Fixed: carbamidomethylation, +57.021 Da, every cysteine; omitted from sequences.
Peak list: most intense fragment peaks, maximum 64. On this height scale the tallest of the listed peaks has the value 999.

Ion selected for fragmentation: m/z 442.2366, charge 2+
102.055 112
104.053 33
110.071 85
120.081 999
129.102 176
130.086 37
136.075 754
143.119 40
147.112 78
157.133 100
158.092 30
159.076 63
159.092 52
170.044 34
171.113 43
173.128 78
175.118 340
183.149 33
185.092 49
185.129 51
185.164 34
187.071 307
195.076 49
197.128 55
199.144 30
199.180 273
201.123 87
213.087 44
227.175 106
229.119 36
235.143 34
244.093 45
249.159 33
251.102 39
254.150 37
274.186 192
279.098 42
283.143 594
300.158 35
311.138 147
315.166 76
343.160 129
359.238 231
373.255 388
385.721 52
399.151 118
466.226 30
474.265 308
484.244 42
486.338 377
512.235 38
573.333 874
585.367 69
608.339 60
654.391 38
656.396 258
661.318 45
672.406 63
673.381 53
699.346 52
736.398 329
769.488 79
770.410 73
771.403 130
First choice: FYVDAIR
Probability: 0.99
Elemental formula: C42H62N10O11
Precursor neutral mass: 882.459 Da
Residues whose order the peaks leave open: A5-I6
Fragment annotation:
102.055 112 none
104.053 33 none
110.071 85 none
120.081 999 imm F
129.102 176 none
130.086 37 none
136.075 754 imm Y
143.119 40 none
147.112 78 none
157.133 100 int. AI-CO
158.092 30 y1-NH3
159.076 63 int. DA-CO
159.092 52 none
170.044 34 none
171.113 43 none
173.128 78 none
175.118 340 y1
183.149 33 none
185.092 49 none
185.129 51 int. AI
185.164 34 none
187.071 307 int. DA
195.076 49 none
197.128 55 none
199.144 30 none
199.180 273 none
201.123 87 none
213.087 44 none
227.175 106 none
229.119 36 none
235.143 34 none
244.093 45 none
249.159 33 none
251.102 39 none
254.150 37 none
274.186 192 none
279.098 42 none
283.143 594 a2
300.158 35 none
311.138 147 b2
315.166 76 none
343.160 129 none
359.238 231 y3
373.255 388 none
385.721 52 none
399.151 118 none
466.226 30 none
474.265 308 y4
484.244 42 none
486.338 377 none
512.235 38 none
573.333 874 y5
585.367 69 none
608.339 60 none
654.391 38 none
656.396 258 none
661.318 45 none
672.406 63 none
673.381 53 none
699.346 52 none
736.398 329 y6
769.488 79 none
770.410 73 none
771.403 130 none

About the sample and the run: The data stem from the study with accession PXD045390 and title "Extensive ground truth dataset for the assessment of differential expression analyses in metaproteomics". The peptides come from proteins digested with trypsin. Instrument = Orbitrap Exploris 480; fragmentation = HCD.